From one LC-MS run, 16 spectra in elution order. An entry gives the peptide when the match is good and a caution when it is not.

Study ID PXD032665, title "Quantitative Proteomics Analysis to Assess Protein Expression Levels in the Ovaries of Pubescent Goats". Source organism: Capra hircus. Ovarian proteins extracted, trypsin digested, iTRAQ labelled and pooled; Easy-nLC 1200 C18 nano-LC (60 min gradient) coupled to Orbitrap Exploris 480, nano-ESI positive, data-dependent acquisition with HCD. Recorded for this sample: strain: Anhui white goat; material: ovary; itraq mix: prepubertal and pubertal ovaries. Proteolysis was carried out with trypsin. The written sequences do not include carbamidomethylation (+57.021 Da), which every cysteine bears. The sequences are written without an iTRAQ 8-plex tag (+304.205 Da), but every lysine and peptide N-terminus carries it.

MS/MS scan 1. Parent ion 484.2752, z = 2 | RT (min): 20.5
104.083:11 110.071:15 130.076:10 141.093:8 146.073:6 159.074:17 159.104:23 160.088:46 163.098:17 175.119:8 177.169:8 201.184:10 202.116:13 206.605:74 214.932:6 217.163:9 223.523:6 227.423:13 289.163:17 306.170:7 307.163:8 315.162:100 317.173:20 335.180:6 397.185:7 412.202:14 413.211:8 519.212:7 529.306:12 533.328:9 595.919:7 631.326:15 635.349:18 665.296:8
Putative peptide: unassigned

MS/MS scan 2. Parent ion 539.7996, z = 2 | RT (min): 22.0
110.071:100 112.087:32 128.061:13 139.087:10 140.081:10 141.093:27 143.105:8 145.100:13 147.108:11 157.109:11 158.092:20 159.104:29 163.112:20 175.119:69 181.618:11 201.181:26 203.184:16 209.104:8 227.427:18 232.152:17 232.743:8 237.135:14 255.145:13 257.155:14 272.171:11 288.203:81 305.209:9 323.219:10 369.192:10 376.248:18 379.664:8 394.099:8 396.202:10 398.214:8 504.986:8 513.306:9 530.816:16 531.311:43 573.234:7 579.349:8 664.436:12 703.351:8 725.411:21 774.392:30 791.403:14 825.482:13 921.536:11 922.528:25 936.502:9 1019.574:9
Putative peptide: none found

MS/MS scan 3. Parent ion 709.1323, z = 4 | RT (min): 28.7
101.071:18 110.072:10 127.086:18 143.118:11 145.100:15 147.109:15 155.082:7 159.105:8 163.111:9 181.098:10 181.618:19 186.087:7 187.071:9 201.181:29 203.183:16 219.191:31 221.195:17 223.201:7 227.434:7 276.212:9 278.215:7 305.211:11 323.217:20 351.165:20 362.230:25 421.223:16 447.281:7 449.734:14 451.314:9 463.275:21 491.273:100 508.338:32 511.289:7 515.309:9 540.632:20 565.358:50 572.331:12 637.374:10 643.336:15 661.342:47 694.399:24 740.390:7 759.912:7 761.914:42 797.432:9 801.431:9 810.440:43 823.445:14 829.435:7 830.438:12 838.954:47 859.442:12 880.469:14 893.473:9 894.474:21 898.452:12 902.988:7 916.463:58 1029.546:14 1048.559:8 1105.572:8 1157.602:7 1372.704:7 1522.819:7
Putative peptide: no reliable match

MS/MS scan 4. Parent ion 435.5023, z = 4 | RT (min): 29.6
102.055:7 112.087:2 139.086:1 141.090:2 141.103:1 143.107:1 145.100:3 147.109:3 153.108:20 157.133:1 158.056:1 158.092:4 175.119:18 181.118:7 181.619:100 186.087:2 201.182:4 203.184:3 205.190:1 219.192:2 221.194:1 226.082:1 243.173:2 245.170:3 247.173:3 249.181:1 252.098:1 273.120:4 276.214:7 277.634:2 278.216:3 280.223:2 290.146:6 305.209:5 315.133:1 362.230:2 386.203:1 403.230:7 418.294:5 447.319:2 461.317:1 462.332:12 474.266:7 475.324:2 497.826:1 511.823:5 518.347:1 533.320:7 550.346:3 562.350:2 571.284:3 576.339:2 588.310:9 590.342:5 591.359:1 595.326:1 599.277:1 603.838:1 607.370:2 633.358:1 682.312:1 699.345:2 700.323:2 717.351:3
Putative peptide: GEVKEQERR (confidence 0.65)
Matched peaks:
mz,ion
102.06,immonium E
112.09,immonium R-17
158.09,y1-17
175.12,y1
305.21,tag ion
362.23,b1
511.82,b4^2+
562.35,a3
571.28,y4-17
576.34,b5^2+
588.31,y4
590.34,b3
699.35,y5-18
700.32,y5-17
717.35,y5

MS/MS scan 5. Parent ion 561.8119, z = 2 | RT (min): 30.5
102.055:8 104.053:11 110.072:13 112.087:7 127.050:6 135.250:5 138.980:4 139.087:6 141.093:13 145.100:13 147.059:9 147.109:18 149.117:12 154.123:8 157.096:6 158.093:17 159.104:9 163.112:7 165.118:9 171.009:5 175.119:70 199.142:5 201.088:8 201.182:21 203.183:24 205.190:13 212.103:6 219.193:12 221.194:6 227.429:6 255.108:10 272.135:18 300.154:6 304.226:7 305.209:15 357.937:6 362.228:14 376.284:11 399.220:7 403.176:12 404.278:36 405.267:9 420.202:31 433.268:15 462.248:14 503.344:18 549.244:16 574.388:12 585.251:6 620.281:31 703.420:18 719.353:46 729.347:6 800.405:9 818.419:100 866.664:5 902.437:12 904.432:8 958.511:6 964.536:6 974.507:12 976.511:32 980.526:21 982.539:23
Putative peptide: VVAEMNR (confidence 0.75)
Matched peaks:
mz,ion
102.06,immonium E
104.05,immonium M
112.09,immonium R-17
158.09,y1-17
175.12,y1
272.14,y2-17
300.15,internal VAE
376.28,a1
403.18,y3-17
404.28,b1
420.20,y3
503.34,b2
549.24,y4
574.39,b3
620.28,y5
703.42,b4
719.35,y6

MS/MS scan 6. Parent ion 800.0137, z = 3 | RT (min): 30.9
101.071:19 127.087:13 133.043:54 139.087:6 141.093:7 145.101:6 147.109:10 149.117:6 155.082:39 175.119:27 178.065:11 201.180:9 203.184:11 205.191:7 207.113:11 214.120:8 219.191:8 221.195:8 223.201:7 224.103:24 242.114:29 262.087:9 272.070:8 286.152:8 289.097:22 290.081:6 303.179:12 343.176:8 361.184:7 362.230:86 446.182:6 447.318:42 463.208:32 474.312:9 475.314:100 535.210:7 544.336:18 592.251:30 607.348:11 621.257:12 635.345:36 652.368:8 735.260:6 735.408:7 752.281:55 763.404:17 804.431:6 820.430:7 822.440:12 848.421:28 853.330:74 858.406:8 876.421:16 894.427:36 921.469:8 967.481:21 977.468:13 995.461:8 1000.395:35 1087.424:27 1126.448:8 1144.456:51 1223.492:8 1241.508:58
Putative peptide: no reliable match

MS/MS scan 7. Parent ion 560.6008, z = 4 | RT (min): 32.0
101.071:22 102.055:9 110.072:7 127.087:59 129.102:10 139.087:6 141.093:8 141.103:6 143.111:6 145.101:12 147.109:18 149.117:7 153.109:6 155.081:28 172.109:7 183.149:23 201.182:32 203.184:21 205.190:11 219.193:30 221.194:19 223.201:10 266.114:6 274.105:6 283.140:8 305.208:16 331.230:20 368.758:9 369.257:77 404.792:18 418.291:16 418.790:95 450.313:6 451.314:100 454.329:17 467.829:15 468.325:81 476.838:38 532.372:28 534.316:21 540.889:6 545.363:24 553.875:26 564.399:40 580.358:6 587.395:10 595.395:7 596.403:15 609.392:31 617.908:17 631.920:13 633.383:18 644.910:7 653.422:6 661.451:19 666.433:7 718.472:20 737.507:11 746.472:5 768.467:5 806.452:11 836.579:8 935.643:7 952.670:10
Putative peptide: KVVGCLIAEPIK (confidence 0.60)
Matched peaks:
mz,ion
102.06,immonium E
305.21,tag ion
331.23,y3^2+
369.26,b1^2+
418.79,b2^2+
451.31,y1
468.33,b3^2+
564.40,y2
661.45,y3
737.51,b1
836.58,b2
935.64,b3

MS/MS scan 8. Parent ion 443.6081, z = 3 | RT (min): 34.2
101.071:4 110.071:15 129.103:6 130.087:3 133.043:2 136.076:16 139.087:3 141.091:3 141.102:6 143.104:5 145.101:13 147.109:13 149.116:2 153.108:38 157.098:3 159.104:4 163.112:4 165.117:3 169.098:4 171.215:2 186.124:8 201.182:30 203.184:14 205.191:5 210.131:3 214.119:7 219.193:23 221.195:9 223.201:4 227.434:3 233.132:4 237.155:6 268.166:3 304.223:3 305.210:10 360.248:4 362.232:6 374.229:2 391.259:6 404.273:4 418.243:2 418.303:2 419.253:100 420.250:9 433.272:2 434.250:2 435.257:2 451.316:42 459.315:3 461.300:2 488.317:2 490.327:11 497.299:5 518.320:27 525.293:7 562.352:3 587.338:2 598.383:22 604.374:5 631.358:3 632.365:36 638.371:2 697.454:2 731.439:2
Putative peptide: no confident match

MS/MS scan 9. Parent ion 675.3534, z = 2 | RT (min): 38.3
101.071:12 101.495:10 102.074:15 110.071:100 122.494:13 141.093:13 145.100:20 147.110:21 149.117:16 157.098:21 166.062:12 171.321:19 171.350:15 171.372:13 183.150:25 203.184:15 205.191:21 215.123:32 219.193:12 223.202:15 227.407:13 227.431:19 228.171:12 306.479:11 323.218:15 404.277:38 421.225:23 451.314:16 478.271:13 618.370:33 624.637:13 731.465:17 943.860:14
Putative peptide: no reliable match

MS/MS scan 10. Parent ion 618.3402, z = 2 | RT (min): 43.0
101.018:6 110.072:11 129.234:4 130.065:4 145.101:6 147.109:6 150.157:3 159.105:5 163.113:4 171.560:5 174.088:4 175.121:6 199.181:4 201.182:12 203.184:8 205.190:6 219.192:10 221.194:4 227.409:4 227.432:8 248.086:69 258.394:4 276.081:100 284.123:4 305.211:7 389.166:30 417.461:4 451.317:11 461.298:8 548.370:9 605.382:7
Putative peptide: no reliable match

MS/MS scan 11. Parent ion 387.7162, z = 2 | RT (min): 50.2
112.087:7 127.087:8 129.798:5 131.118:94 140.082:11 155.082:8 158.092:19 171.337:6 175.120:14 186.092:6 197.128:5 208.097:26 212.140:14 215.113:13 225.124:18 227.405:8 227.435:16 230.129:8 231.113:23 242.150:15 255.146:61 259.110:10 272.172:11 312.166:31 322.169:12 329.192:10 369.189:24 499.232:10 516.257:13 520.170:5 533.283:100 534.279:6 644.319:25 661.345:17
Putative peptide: no reliable match

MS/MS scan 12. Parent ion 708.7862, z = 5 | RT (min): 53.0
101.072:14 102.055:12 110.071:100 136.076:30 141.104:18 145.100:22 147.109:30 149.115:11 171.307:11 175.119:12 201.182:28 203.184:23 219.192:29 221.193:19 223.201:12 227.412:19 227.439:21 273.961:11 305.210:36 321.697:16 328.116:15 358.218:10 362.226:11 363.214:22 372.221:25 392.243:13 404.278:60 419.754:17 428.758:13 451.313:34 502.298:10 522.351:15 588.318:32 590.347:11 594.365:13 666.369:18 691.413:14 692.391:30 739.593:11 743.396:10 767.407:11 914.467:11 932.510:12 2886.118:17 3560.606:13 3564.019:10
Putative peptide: no confident match

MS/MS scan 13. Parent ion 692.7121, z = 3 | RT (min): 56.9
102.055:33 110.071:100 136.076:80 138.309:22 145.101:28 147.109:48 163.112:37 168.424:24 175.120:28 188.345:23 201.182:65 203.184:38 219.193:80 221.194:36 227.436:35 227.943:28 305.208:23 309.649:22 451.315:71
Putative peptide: no reliable match

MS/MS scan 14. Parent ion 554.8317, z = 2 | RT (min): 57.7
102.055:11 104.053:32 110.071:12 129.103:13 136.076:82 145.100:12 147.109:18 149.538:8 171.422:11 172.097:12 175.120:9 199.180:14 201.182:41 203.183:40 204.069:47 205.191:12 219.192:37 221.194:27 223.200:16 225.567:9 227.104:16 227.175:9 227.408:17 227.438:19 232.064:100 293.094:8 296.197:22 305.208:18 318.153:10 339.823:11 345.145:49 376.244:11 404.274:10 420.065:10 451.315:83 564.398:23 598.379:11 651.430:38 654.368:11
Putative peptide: not identified

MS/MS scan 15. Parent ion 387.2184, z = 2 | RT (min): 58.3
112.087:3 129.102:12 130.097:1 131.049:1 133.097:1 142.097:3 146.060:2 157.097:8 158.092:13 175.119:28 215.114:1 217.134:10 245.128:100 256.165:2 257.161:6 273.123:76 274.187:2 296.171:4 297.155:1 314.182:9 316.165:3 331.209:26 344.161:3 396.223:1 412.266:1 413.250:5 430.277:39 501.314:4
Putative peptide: none found

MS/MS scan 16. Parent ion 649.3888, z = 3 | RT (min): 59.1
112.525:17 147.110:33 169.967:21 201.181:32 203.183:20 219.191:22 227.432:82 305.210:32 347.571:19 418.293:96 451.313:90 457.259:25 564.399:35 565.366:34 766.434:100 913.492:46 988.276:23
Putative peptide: LFSNFLGADLLK (confidence 0.95)
Mass error: -2.7 ppm | Cleavages seen: 6 of 11 | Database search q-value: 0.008
Matched peaks:
mz,ion
305.21,tag ion
418.29,b1
451.31,y1
564.40,y2
565.37,b2
766.43,b4
913.49,b5